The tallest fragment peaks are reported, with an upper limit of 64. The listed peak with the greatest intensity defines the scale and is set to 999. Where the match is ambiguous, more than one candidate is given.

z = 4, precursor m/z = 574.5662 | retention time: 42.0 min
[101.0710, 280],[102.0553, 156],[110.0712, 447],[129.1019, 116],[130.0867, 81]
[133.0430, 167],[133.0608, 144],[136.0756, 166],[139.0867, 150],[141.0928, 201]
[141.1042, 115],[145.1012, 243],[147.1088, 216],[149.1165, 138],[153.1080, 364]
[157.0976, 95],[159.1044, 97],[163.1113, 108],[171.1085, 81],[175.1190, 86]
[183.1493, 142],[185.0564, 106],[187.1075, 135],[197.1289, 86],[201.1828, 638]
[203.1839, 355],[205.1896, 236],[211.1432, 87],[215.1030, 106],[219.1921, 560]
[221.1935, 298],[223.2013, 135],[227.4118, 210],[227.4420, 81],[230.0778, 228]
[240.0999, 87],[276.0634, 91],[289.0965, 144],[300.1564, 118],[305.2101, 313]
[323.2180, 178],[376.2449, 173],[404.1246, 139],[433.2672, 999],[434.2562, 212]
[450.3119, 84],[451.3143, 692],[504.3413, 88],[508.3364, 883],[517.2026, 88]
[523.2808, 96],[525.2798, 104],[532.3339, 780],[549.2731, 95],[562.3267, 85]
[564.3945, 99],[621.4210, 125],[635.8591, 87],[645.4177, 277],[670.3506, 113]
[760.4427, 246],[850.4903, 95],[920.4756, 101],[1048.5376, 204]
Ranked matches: {"(itraq8)-QVIDC(cam)QLADVNNIGK(itraq8)": "firm, 99%"}
Formula: C84[13C]14H167N27[15N]2O31S | Mass error: -6.8 ppm | Matched intensity: 38% | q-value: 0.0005 | Observed mass: 2294.236 Da | Order not shown by the fragments: L7-N12
Matched peaks:
101.0710	Imm-Q
133.0430	Imm-C(cam)
305.2101	cleaved tag
433.2672	b1
451.3143	y1
504.3413	a2
508.3364	y2
517.2026	int(IDC(cam)Q)
532.3339	b2
621.4210	y3
645.4177	b3
760.4427	b4
920.4756	b5
1048.5376	b6

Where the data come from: Organism(s): Capra hircus. The proteins were cleaved with trypsin. Spectra were acquired on Q Exactive HF.